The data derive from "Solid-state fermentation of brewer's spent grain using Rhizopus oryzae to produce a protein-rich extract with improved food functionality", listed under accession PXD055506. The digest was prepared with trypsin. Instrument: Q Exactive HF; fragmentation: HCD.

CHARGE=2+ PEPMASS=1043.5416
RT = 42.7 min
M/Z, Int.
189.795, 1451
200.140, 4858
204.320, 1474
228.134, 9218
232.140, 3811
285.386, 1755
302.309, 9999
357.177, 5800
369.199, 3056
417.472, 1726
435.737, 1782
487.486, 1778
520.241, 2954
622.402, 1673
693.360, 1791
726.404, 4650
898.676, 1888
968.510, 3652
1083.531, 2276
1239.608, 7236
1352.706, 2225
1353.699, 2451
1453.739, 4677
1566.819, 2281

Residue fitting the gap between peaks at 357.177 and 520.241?
Spacing 163.064 -> tyrosine (Y), residue mass 163.063.

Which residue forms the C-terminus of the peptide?
It is arginine (R).

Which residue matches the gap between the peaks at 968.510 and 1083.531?
The gap amounts to 115.021; the matching residue is aspartate (D) at residue mass 115.027.

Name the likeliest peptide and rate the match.
NIEYLTLGVDNQPLFHGR
How sure: 99%

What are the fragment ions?
228.134 → b2
357.177 → b3
200.140 → a2
1453.739 → y13
726.404 → y6
232.140 → y2
968.510 → y8
369.199 → y3
520.241 → b4
1353.699 → y12 M+1
1083.531 → y9
1352.706 → y12

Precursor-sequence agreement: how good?
theoretical_mz=1043.5394; error=+2.1 ppm.

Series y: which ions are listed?
y2, y3, y6, y8, y9, y12 and y13.